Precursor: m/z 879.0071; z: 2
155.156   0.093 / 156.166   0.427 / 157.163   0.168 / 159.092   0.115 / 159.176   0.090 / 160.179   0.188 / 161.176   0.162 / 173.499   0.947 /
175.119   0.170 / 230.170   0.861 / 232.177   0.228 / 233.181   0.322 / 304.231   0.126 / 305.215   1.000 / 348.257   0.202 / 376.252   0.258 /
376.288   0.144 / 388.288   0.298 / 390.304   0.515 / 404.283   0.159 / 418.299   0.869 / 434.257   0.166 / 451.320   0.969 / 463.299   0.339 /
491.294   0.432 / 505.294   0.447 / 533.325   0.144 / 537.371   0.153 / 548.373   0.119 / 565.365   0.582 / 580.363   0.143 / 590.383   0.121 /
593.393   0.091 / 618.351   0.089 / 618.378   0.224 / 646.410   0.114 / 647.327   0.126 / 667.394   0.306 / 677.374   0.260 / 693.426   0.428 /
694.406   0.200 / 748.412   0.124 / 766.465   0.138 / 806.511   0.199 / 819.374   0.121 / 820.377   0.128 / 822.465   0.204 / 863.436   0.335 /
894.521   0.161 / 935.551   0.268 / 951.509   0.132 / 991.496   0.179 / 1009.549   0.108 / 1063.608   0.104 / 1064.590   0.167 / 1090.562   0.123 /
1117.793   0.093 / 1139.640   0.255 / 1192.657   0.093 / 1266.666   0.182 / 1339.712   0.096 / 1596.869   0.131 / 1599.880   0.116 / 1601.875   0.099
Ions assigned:
  305.215 tag ion
  390.304 a1
  418.299 b1
  451.320 y1
  537.371 a2
  565.365 b2
  677.374 y3-NH3
  693.426 b3
  694.406 y3
  806.511 b4
  822.465 y4
  935.551 b5
  951.509 y5
  1063.608 b6
  1064.590 y6
  1192.657 b7
  1339.712 y8
Putative peptide: [+304.2071]-IFQLEQENK[+304.2071]
Confidence: 99%
Molecular formula: C67[13C]14H131N15[15N]4O23
Monoisotopic mass: 1756.0016 Da
Precursor mass error: -1.1 ppm
Backbone bonds with an ion: 8 of 8
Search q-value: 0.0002
From protein: FGFR1 oncogene partner 2 homolog (Fgfr1op2, Q6TA25)
Position in protein: 204-212
Species: Rattus norvegicus
Order taken from the database: none

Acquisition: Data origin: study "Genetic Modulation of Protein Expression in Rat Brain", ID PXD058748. Organism(s): Rattus norvegicus. The sample: material: whole brain. Proteolytic enzyme: trypsin. Instrument = Orbitrap Fusion; fragmentation = HCD.